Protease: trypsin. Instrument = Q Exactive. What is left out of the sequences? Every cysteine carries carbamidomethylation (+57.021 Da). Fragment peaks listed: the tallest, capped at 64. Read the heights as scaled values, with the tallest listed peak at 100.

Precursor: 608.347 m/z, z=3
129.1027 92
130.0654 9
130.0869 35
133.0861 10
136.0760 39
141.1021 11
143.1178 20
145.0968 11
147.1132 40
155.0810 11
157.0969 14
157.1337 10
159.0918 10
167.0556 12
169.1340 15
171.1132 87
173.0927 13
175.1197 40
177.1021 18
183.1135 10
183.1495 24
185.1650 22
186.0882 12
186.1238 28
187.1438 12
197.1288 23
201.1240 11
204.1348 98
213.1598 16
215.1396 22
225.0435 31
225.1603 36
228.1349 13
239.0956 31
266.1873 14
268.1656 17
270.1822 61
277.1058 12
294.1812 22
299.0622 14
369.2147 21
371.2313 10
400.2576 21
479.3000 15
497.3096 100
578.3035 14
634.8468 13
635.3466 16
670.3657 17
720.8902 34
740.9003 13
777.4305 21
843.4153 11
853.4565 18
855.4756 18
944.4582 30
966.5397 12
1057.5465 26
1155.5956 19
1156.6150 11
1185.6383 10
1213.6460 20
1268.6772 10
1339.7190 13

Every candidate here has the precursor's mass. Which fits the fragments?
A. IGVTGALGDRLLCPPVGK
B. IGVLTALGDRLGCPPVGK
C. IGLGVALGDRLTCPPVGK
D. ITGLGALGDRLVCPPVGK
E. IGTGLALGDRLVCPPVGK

Choice B, IGVLTALGDRLGCPPVGK.

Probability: 99%
Explained peaks: y1-H2O at 129.10 | y1-NH3 at 130.09 | a2 at 143.12 | int. TA-CO at 145.10 | y1 at 147.11 | int. TA-H2O at 155.08 | int. GV at 157.10 | int. PV-CO at 169.13 | b2 at 171.11 | int. TA at 173.09 | int. VL-CO at 185.17 | y2-H2O at 186.12 | int. LT-CO at 187.14 | int. PV at 197.13 | y2 at 204.13 | int. VL at 213.16 | int. LT at 215.14 | b3 at 270.18 | int. PPV at 294.18 | int. GVLT at 371.23 | y4 at 400.26 | y5 at 497.31 | y11^2+ at 578.30 | y12^2+ at 634.85 | y12^2+ isotope at 635.35 | y13^2+ at 670.37 | y14^2+ at 720.89 | y15^2+ at 777.43 | y17^2+ at 855.48 | y11 at 1155.60 | y12 at 1268.68 | y13 at 1339.72